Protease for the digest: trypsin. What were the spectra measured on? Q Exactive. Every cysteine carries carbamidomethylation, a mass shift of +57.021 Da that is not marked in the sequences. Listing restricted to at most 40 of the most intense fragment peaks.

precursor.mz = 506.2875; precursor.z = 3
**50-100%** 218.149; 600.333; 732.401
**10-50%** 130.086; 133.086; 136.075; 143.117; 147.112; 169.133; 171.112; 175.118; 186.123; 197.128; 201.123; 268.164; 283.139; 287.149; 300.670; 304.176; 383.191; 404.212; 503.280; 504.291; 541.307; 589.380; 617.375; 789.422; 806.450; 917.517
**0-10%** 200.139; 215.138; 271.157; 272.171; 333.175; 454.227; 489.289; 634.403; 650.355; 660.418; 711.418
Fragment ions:
130.086  y1-NH3
143.117  internal VA-CO
147.112  y1
169.133  internal PV-CO
171.112  internal VA
186.123  internal GK
197.128  internal PV
200.139  y2-H2O
201.123  y2-NH3
215.138  internal TL
218.149  y2
268.164  internal PVA
287.149  b2-NH3
300.670  y6++
304.176  b2
333.175  y3
383.191  internal PVAD
404.212  y4
454.227  internal PVADA
503.280  y5
504.291  b4
589.380  a5
600.333  y6
617.375  b5
650.355  b12++
732.401  b6
789.422  b7
917.517  b8
Rank 1: FRVTLDGKPVADAK
How sure: 99%
Close rivals: n/a
Molecular formula: C68H113N19O20
Theoretical neutral mass: 1515.8409 Da
Share of listed intensity explained: 77%
Bonds covered: 11 of 13
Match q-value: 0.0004
Observed mass: 1515.841 Da